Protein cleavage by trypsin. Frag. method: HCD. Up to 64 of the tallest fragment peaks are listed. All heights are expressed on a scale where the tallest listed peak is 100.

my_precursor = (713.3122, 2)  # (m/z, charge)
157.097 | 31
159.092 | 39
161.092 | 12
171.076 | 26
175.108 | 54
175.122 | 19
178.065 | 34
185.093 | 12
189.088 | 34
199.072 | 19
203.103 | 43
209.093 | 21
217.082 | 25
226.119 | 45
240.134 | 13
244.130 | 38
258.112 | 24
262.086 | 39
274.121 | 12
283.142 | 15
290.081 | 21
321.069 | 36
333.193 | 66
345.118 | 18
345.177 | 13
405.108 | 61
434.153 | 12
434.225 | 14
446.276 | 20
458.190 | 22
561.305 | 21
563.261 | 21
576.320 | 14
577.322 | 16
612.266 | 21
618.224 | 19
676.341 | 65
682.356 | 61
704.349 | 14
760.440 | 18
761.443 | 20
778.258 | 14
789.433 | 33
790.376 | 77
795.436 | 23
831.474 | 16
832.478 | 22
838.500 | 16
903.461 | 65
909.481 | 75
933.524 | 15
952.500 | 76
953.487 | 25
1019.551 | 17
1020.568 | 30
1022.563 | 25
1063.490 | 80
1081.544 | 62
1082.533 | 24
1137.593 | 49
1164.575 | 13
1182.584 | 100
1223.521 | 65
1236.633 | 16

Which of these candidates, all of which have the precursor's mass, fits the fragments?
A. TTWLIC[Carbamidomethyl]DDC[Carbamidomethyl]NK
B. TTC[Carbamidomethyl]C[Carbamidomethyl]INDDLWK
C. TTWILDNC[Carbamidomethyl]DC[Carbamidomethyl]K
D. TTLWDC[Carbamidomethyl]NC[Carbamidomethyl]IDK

B
The matched b and y ions number 3 for A, 9 for B, 3 for C and 3 for D.

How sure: 99%
Labelled peaks:
- imm W, 159.09
- a2+, 175.11
- b2-H2O+, 185.09
- b2+, 203.10
- y2+, 333.19
- int(C[Carbamidomethyl]C[Carbamidomethyl]I), 434.15
- y3+, 446.28
- int(INDD), 458.19
- y4+, 561.31
- y9++, 612.27
- y6+, 790.38
- y7+, 903.46
- y8+, 1063.49
- y9+, 1223.52
Apparently also in the isolation window: DKTEYILEQMR, charge 2, m/z 713.36; its peaks: b2+ 244.13, b3+ 345.18, y4+ 563.26, y6+ 789.43, y7+ 952.50, y8+ 1081.54, y9+ 1182.58